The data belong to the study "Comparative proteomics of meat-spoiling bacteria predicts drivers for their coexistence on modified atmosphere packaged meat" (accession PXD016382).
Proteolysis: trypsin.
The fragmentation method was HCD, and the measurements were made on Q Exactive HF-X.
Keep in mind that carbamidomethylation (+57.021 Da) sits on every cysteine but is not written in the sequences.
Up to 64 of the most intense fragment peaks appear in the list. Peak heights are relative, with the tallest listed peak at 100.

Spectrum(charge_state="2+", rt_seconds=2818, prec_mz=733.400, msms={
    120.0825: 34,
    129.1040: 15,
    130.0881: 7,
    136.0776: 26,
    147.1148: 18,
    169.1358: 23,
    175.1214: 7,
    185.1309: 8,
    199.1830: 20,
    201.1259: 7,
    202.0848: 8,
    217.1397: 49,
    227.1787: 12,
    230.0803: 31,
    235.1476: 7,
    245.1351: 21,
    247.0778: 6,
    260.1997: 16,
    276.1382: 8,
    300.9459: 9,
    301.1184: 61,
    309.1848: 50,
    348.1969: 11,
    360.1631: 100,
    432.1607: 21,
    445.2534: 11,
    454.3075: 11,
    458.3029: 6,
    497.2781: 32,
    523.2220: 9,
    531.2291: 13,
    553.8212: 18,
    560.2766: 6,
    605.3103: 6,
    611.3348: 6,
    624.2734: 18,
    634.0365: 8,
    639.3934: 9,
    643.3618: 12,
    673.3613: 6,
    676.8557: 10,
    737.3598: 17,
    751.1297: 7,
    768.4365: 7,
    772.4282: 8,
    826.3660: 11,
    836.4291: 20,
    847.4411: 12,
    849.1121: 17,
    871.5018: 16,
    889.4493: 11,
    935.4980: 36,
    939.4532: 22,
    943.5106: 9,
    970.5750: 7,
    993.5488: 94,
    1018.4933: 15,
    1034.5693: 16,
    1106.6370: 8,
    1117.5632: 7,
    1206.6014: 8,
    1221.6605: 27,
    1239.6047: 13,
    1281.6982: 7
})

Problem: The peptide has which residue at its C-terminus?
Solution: K, lysine.

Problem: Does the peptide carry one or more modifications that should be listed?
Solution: None to report.

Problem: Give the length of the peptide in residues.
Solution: Number of residues: 12.

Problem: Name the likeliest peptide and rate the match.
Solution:
* IMDLPQEHLEIK | 0.99

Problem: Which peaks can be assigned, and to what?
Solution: 147.11 = y1, 260.20 = y2, 639.39 = y5, 768.44 = y6, 993.55 = y8, 497.28 = y8 2+, 1106.64 = y9, 553.82 = y9 2+, 1221.66 = y10, 611.33 = y10 2+, 676.86 = y11 2+, 245.14 = b2, 360.16 = b3, 1206.60 = b10, 129.10 = y1-H2O, 130.09 = y1-NH3, 217.14 = a2, 605.31 = PQEHL internal
Further peaks fit a co-eluting peptide: DNAMVVVITNM[Oxidation]DK [z=2] - 230.08 = b2, 301.12 = b3, 432.16 = b4, 523.22 = y4, 531.23 = b5, 624.27 = y5, 737.36 = y6, 836.43 = y7, 935.50 = y8, 943.51 = b9, 1034.57 = y9